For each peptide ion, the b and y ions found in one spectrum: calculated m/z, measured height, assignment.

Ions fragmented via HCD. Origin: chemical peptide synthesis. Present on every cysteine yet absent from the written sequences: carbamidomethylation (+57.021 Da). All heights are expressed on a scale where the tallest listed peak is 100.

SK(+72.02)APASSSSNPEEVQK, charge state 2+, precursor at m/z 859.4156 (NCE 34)
MZ 147.11 INT 13 y1
MZ 275.17 INT 14 y2
MZ 288.16 INT 85 b2
MZ 359.19 INT 100 b3
MZ 374.24 INT 9 y3
MZ 680.32 INT 17 y13^2
MZ 729.38 INT 56 y6
MZ 843.42 INT 15 y7
MZ 1017.48 INT 24 y9
MZ 1104.52 INT 18 y10
MZ 1191.55 INT 33 y11
MZ 1262.59 INT 16 y12
MZ 1359.64 INT 89 y13
MZ 1430.68 INT 22 y14

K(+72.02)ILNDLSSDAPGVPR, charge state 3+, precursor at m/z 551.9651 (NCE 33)
MZ 175.12 INT 15 y1
MZ 263.16 INT 35 y5^2
MZ 272.17 INT 16 y2
MZ 298.68 INT 3 y6^2
MZ 314.21 INT 17 b2
MZ 328.68 INT 2 b5^2
MZ 427.29 INT 10 b3
MZ 428.26 INT 25 y4
MZ 428.74 INT 8 b7^2
MZ 525.31 INT 100 y5
MZ 541.33 INT 6 b4
MZ 596.35 INT 24 y6
MZ 656.36 INT 44 b5
MZ 711.38 INT 12 y7
MZ 769.45 INT 7 b6
MZ 798.41 INT 12 y8
MZ 885.44 INT 14 y9
MZ 1058.54 INT 3 b9

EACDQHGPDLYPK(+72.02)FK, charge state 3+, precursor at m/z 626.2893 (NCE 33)
MZ 147.11 INT 7 y1
MZ 201.09 INT 4 b2
MZ 294.18 INT 11 y2
MZ 296.18 INT 13 y4^2
MZ 377.71 INT 3 y5^2
MZ 494.30 INT 15 y3
MZ 540.29 INT 1 y8^2
MZ 568.80 INT 1 y9^2
MZ 591.35 INT 100 y4
MZ 637.33 INT 8 y10^2
MZ 701.36 INT 1 y11^2
MZ 754.41 INT 17 y5
MZ 758.88 INT 7 y12^2
MZ 865.88 INT 1 b14^2
MZ 867.50 INT 7 y6
MZ 982.52 INT 3 y7
MZ 1079.58 INT 7 y8
MZ 1136.60 INT 14 y9
MZ 1273.66 INT 1 y10

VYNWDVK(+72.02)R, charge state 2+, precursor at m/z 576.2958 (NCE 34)
MZ 175.12 INT 14 y1
MZ 263.14 INT 19 b2
MZ 375.24 INT 8 y2
MZ 377.18 INT 7 b3
MZ 388.21 INT 1 y5^2
MZ 474.30 INT 29 y3
MZ 563.26 INT 1 b4
MZ 589.33 INT 41 y4
MZ 678.29 INT 1 b5
MZ 775.41 INT 47 y5
MZ 889.45 INT 100 y6
MZ 1052.52 INT 23 y7

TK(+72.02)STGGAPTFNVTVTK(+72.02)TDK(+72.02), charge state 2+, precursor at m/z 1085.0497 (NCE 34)
MZ 302.17 INT 68 b2
MZ 389.20 INT 46 b3
MZ 490.25 INT 5 b4
MZ 617.31 INT 8 b12^2
MZ 635.32 INT 23 y4
MZ 675.33 INT 15 b7
MZ 736.37 INT 64 y5
MZ 747.89 INT 8 y12^2
MZ 835.44 INT 18 y6
MZ 936.49 INT 53 y7
MZ 1035.56 INT 11 y8
MZ 1149.60 INT 14 y9
MZ 1296.67 INT 14 y10
MZ 1397.72 INT 11 y11
MZ 1494.77 INT 100 y12
MZ 1622.83 INT 9 y14
MZ 1679.85 INT 11 y15
MZ 1867.93 INT 14 y17

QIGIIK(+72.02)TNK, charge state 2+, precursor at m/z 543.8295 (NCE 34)
MZ 147.11 INT 14 y1
MZ 242.15 INT 11 b2
MZ 261.16 INT 23 y2
MZ 299.17 INT 7 b3
MZ 338.21 INT 8 y5^2
MZ 362.20 INT 48 y3
MZ 412.26 INT 2 b4
MZ 562.32 INT 65 y4
MZ 675.40 INT 90 y5
MZ 788.49 INT 9 y6
MZ 845.51 INT 100 y7
MZ 958.59 INT 7 y8

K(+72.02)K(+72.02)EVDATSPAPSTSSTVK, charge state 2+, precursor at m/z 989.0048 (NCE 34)
MZ 147.11 INT 8 y1
MZ 347.23 INT 8 y3
MZ 401.24 INT 90 b2
MZ 521.29 INT 11 y5
MZ 530.28 INT 100 b3
MZ 531.28 INT 23 y11^2
MZ 622.34 INT 10 y6
MZ 629.35 INT 22 b4
MZ 744.38 INT 14 b5
MZ 806.43 INT 96 y8
MZ 815.41 INT 12 b6
MZ 877.46 INT 13 y9
MZ 974.52 INT 95 y10
MZ 1061.55 INT 51 y11
MZ 1162.59 INT 39 y12
MZ 1233.63 INT 28 y13
MZ 1348.66 INT 48 y14
MZ 1447.73 INT 14 y15
MZ 1576.77 INT 30 y16

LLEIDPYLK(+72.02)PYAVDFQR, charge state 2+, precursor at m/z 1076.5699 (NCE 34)
MZ 175.12 INT 29 y1
MZ 227.18 INT 31 b2
MZ 356.22 INT 23 b3
MZ 450.25 INT 24 y3
MZ 565.27 INT 5 y4
MZ 584.33 INT 4 b5
MZ 664.34 INT 4 y5
MZ 735.38 INT 3 y6
MZ 844.45 INT 4 b7
MZ 995.49 INT 100 y8
MZ 1157.65 INT 73 b9
MZ 1195.61 INT 25 y9
MZ 1308.69 INT 15 y10
MZ 1471.76 INT 7 y11
MZ 1568.81 INT 57 y12
MZ 1683.84 INT 13 y13

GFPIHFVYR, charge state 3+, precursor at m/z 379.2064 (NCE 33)
MZ 175.12 INT 61 y1
MZ 205.10 INT 8 b2
MZ 338.18 INT 29 y2
MZ 361.19 INT 59 y5^2
MZ 417.73 INT 9 y6^2
MZ 437.25 INT 36 y3
MZ 584.32 INT 100 y4
MZ 721.38 INT 60 y5
MZ 834.46 INT 12 y6

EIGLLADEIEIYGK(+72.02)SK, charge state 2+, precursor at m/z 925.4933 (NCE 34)
MZ 147.11 INT 36 y1
MZ 234.14 INT 11 y2
MZ 243.13 INT 100 b2
MZ 300.16 INT 34 b3
MZ 413.24 INT 11 b4
MZ 434.26 INT 9 y3
MZ 491.28 INT 39 y4
MZ 654.35 INT 32 y5
MZ 767.43 INT 13 y6
MZ 896.47 INT 12 y7
MZ 1009.56 INT 9 y8
MZ 1324.66 INT 13 y11

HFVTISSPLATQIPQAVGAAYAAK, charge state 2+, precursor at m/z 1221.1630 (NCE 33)
MZ 147.11 INT 8 y1
MZ 218.15 INT 10 y2
MZ 285.13 INT 63 b2
MZ 289.19 INT 12 y3
MZ 384.20 INT 27 b3
MZ 452.25 INT 15 y4
MZ 485.25 INT 18 b4
MZ 523.29 INT 8 y5
MZ 580.33 INT 16 y12^2
MZ 594.32 INT 8 y6
MZ 598.33 INT 16 b5
MZ 651.35 INT 32 y7
MZ 750.41 INT 15 y8
MZ 772.40 INT 11 b7
MZ 821.45 INT 12 y9
MZ 982.54 INT 9 b9
MZ 1046.56 INT 100 y11
MZ 1053.57 INT 14 b10
MZ 1159.65 INT 12 y12
MZ 1282.68 INT 15 b12
MZ 1395.76 INT 26 b13
MZ 1669.93 INT 19 y17
MZ 1843.99 INT 8 y19

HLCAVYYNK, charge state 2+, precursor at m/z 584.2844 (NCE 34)
MZ 147.11 INT 100 y1
MZ 251.15 INT 39 b2
MZ 261.16 INT 15 y2
MZ 291.15 INT 4 b5^2
MZ 372.68 INT 12 b6^2
MZ 379.20 INT 9 y6^2
MZ 411.18 INT 4 b3
MZ 424.22 INT 8 y3
MZ 482.22 INT 10 b4
MZ 581.29 INT 18 b5
MZ 587.28 INT 10 y4
MZ 744.35 INT 27 b6
MZ 917.42 INT 11 y7

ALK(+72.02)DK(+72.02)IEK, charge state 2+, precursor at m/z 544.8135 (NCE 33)
MZ 147.11 INT 20 y1
MZ 185.13 INT 17 b2
MZ 276.16 INT 13 y2
MZ 385.24 INT 13 b3
MZ 389.24 INT 10 y3
MZ 452.75 INT 20 y6^2
MZ 500.27 INT 3 b4
MZ 509.29 INT 16 y7^2
MZ 589.36 INT 19 y4
MZ 700.39 INT 3 b5
MZ 704.38 INT 59 y5
MZ 904.50 INT 100 y6
MZ 1017.58 INT 5 y7